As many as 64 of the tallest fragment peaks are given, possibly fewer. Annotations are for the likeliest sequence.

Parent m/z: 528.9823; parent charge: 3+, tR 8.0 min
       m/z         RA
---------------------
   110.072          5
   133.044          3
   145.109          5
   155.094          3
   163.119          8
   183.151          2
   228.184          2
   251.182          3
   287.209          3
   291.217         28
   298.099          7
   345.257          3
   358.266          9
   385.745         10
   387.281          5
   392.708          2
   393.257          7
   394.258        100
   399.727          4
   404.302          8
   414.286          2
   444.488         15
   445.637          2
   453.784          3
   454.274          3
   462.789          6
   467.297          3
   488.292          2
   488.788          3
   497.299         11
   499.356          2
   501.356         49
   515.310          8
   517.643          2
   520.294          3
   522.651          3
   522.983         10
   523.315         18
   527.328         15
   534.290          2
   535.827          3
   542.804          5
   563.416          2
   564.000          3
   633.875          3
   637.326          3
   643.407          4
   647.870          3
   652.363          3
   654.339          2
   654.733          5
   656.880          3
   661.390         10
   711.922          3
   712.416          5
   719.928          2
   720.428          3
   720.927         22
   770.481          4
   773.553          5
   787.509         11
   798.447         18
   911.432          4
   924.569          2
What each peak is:
mz,ion
291.217,y1
404.302,y2
501.356,y3
251.182,y3^2+
661.390,y4
798.447,y5
399.727,y5^2+
287.209,b2^2+
787.509,b4
394.258,b4^2+
924.569,b5
462.789,b5^2+
542.804,b6^2+
647.870,b8^2+
770.481,b4-NH3
385.745,b4-NH3^2+
453.784,b5-H2O^2+
454.274,b5-NH3^2+
534.290,b6-NH3^2+
522.983,precursor-H2O^3+
523.315,precursor-NH3^3+
298.099,internal-HC[Carbamidomethyl]
110.072,H immonium
133.044,C(cam) immonium
145.109,cleaved tag
Sequence: [iTRAQ4plex]-K[iTRAQ4plex]RVDHC[Carbamidomethyl]PIK[iTRAQ4plex] (confidence 0.99)
Theoretical neutral mass: 1583.9295 Da
Share of listed intensity explained: 63%
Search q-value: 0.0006
Protein's organism: Homo sapiens
Stretches of unproven order: K1-R2, V3-D4

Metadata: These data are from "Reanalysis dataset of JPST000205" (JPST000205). Species of origin: Homo sapiens. The protease used was trypsin. Spectra were acquired on LTQ Orbitrap Velos.